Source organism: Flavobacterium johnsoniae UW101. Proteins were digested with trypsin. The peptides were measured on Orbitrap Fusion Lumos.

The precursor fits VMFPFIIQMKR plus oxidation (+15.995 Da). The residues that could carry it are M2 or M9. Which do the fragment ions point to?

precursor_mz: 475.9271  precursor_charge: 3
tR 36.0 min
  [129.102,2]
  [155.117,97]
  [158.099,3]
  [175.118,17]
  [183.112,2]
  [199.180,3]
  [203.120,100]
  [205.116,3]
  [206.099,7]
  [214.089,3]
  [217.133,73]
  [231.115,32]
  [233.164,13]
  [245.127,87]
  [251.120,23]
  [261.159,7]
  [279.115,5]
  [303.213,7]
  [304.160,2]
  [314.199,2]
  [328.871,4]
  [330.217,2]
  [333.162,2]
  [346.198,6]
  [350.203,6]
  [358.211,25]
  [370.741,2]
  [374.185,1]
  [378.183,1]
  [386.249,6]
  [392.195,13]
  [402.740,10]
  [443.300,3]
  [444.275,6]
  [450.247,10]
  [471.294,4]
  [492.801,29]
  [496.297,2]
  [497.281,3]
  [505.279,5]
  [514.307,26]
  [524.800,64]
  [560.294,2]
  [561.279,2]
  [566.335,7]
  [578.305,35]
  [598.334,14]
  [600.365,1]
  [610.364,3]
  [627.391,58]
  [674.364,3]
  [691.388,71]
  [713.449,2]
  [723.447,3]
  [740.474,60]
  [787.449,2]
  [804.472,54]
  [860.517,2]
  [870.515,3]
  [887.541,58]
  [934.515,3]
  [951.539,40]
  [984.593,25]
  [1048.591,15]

The assignment to M9 agrees with y8 2+ at 524.800, y5 at 691.388 and y6 at 804.472, while the assignment to M2 does not. Site: M9. Peptide: VMFPFIIQM[Oxidation]KR.

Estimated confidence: very strong
Annotated peaks:
- 175.118: y1
- 203.120: a2
- 217.133: FP-CO internal
- 231.115: b2
- 233.164: FI-CO internal
- 245.127: FP internal
- 251.120: MF-CO internal
- 261.159: FI internal
- 279.115: MF internal
- 303.213: y2
- 314.199: y5-CH4SO 2+
- 346.198: y5 2+
- 350.203: y8 3+
- 358.211: PFI internal
- 370.741: y6-CH4SO 2+
- 378.183: b3
- 386.249: y3-CH4SO
- 392.195: FPF internal
- 402.740: y6 2+
- 450.247: y3
- 471.294: PFII internal
- 492.801: y8-CH4SO 2+
- 505.279: FPFI internal
- 514.307: y4-CH4SO
- 524.800: y8 2+
- 560.294: y4-H2O
- 561.279: y4-NH3
- 566.335: y9-CH4SO 2+
- 578.305: y4
- 598.334: y9 2+
- 627.391: y5-CH4SO
- 674.364: y5-NH3
- 691.388: y5
- 740.474: y6-CH4SO
- 787.449: y6-NH3
- 804.472: y6
- 887.541: y7-CH4SO
- 934.515: y7-NH3
- 951.539: y7
- 984.593: y8-CH4SO
- 1048.591: y8